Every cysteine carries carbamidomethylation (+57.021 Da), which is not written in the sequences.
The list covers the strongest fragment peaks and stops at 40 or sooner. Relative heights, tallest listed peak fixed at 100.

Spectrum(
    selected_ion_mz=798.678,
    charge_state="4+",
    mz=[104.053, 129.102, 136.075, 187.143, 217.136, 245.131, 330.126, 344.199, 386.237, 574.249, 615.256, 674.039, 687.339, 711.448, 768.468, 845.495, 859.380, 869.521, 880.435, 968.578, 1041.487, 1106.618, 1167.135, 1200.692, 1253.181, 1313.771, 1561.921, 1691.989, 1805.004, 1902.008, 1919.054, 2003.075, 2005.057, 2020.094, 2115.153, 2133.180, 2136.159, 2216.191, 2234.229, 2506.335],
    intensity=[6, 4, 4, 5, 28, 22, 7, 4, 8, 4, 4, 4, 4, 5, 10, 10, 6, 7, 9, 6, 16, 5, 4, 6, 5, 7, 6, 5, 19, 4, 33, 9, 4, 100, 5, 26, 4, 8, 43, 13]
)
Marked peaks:
y4	386.237
y10	1106.618
y14	1561.921
y16(2+)	845.495
y17	1805.004
y18	1919.054
y19	2020.094
y19(3+)	674.039
y20	2133.180
y21	2234.229
y22(2+)	1167.135
y24(2+)	1253.181
b2	245.131
b3	344.199
b5	574.249
b6	687.339
b8	859.380
y1-H2O	129.102
y18-NH3	1902.008
y19-NH3	2003.075
y20-H2O	2115.153
y21-H2O	2216.191
b10-H2O	1041.487
a2	217.136
int. VDD	330.126
imm. M	104.053
Assignment: MLVDDIGDVTITNDGATILKLLEVEHPAAK (90%)
PTMs: none | Elemental formula: C140H235N35O47S | Calculated monoisotopic mass: 3190.6795 Da | Matched intensity: 81% | Bond coverage: 14 of 29

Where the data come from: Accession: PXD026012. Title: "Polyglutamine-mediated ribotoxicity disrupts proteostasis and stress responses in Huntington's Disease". Species listed for the study: Homo sapiens and Mus musculus. Experimental condition: method: HCD, Orbitrap MS/MS peak list (MaxQuant). Protease for the digest: trypsin. Where isotope peaks gave a fragment's charge, it was converted to its singly charged m/z.